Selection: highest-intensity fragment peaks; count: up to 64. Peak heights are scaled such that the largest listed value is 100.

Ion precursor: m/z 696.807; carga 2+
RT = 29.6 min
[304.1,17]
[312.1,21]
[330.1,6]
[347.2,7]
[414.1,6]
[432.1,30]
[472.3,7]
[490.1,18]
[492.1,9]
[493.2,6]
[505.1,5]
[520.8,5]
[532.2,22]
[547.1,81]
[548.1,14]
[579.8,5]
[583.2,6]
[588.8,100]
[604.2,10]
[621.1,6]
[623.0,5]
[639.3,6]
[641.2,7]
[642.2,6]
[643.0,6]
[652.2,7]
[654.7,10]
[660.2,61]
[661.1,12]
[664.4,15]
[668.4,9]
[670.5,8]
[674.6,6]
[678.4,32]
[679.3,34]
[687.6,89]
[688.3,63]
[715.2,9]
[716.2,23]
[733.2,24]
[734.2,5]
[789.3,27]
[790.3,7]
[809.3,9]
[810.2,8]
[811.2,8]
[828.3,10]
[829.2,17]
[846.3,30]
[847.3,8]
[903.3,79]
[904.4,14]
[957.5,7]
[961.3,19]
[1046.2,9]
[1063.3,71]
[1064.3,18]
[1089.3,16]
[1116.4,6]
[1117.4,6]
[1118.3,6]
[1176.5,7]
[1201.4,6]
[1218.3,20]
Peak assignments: 304.1 = y2; 432.1 = y3; 547.1 = y4; 660.2 = y5; 789.3 = y6; 903.3 = y7; 1063.3 = y8; 532.2 = y8++; 1176.5 = y9; 588.8 = y9++; 639.3 = y10++; 330.1 = b3; 490.1 = b4; 604.2 = b5; 733.2 = b6; 846.3 = b7; 961.3 = b8; 1089.3 = b9; 1218.3 = b10; 414.1 = y3-H2O; 1046.2 = y8-NH3; 312.1 = b3-H2O; 715.2 = b6-H2O; 716.2 = b6-NH3; 828.3 = b7-H2O; 829.2 = b7-NH3; 1201.4 = b10-NH3; 687.6 = p-H2O++; 548.1 = y4 iso1; 661.1 = y5 iso1; 734.2 = b6 iso1; 790.3 = y6 iso1; 847.3 = b7 iso1; 904.4 = y7 iso1; 1064.3 = y8 iso1
Sequences that fit:
#1 DTLC(cam)NELDQER: 99%
Modified residues: carbamidomethylation on C4; Formula: C54H89N17O24S; Calculated monoisotopic mass: 1391.5987 Da; Share of listed intensity explained: 74%; Neutral mass: 1391.599 Da; Stretches of unproven order: none

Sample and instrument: Instrument: Orbitrap Fusion ETD (fragmentation by CID). Fragment m/z values are accurate only to about 0.5. These are synthetic peptides, not a digest.